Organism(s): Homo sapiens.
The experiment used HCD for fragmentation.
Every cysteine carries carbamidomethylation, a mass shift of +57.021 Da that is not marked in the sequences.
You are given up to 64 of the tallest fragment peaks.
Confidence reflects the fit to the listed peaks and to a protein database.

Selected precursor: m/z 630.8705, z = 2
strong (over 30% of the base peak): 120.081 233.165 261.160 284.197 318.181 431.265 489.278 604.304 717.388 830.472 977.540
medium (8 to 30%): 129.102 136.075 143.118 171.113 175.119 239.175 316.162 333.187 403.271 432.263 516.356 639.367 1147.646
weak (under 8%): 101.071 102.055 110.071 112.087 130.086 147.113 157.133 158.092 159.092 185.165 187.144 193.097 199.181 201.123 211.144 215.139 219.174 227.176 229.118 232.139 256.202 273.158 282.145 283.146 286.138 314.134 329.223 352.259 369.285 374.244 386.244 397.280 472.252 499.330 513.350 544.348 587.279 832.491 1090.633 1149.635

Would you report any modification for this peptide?
No, none to report.

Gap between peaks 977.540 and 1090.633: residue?
Observed 113.093, residue mass 113.084, matched to leucine or isoleucine (L/I).

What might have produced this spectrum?
IGIFLIDGVTGR
Match confidence: confident

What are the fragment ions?
112.087 -> imm R-NH3, 120.081 -> imm F, 143.118 -> a(2), 158.092 -> y(1)-NH3, 171.113 -> b(2), 175.119 -> y(1), 199.181 -> int LI-CO, 201.123 -> int VT, 227.176 -> int LI, 229.118 -> int ID, 232.139 -> y(2), 233.165 -> int IF-CO, 256.202 -> a(3), 261.160 -> int IF, 284.197 -> b(3), 286.138 -> int IDG, 316.162 -> y(3)-NH3, 318.181 -> int GIF, 333.187 -> y(3), 374.244 -> int IFL, 403.271 -> a(4), 431.265 -> b(4), 472.252 -> y(5)-NH3, 489.278 -> y(5), 516.356 -> a(5), 544.348 -> b(5), 587.279 -> y(6)-NH3, 604.304 -> y(6), 717.388 -> y(7), 830.472 -> y(8), 977.540 -> y(9), 1090.633 -> y(10), 1147.646 -> y(11)

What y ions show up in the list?
y1, y2, y3, y5, y6, y7, y8, y9, y10 and y11.

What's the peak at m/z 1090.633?
The signal at m/z 1090.633 corresponds to y(10), namely the last 10 residues (IFLIDGVTGR), charge 1+.

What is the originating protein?
ER membrane protein complex subunit 1 (EMC1, Q8N766), residues 757 to 768.